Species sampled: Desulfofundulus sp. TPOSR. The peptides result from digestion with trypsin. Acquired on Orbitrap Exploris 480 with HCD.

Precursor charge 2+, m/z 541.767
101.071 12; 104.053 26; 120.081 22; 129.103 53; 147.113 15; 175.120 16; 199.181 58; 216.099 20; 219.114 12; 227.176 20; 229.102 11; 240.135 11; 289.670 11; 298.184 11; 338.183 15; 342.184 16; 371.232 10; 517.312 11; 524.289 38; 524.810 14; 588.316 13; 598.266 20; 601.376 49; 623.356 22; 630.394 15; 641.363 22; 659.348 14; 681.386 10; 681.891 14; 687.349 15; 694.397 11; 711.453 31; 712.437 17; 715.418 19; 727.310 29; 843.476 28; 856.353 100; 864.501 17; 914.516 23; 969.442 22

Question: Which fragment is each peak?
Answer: 175.120: y1 +R, 338.183: y2 +Y, 598.266: y4 +ME, 727.310: y5 +E, 856.353: y6 +E, 969.442: y7 +L, 227.176: b2 +LL, 199.181: a2, 104.053: immonium M

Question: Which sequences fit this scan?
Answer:
  LLEEMEYR (confidence 0.99)

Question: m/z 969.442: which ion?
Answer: m/z 969.442, ion y7, the last 7 residues (LEEMEYR), charge 1+.

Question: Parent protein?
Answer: 4-hydroxy-3-methylbut-2-en-1-yl diphosphate synthase (flavodoxin) (ispG, A0A1M6B485, Desulfofundulus thermosubterraneus), residues 161 to 168.

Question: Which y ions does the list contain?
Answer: y1, y2, y4, y5, y6 and y7.